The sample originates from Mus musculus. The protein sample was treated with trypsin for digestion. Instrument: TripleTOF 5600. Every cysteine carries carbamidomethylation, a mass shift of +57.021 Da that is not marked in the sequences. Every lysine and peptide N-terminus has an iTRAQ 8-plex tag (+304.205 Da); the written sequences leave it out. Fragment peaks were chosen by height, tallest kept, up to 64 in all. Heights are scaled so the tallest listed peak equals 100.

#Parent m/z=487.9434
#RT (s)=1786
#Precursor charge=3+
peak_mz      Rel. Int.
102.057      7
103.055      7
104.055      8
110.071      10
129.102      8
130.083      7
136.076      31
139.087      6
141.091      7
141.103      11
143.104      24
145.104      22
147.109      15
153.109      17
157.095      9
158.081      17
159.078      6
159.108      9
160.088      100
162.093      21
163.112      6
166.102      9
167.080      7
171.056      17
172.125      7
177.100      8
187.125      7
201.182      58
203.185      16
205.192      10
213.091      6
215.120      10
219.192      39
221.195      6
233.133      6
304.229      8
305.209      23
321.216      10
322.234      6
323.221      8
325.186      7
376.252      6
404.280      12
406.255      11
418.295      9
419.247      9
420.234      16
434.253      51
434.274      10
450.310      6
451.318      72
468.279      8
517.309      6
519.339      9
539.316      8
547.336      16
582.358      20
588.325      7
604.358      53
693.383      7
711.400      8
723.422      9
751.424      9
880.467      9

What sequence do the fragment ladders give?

The precursor ion at m/z 487.9434 carries charge 3+, so its neutral mass is 1460.808 Da.

y series from the C-terminal end, starting value H2O + H+ (19.018):
y1 451.318: +432.300 = K(+304.21)
y2 582.358: +131.040 = M
y3 711.400: +129.042 = E
Final y -> MH+: 750.42 = a stretch of undetermined residues

b series, N-terminal residue first, counted from a proton (1.007):
b1 434.253: +433.246 = E with the terminal +304.21
b2 547.336: +113.083 = L/I
b3 604.358: +57.022 = G
b4 751.424: +147.066 = F
b5 880.467: +129.043 = E
(MH+ - H2O) less the final b ion: 563.34 = perhaps K(+304.21) + M (order unknown)

Peptide match ELGFEMK; calc. mass 1460.816 Da. Note that the steps do not separate L from I.

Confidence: very high, 99%
Annotated peaks:
mz,ion
305.21,whole tag
406.26,a1
434.25,b1
451.32,y1
519.34,a2
547.34,b2
582.36,y2
604.36,b3
693.38,y3-18
711.40,y3
751.42,b4
880.47,b5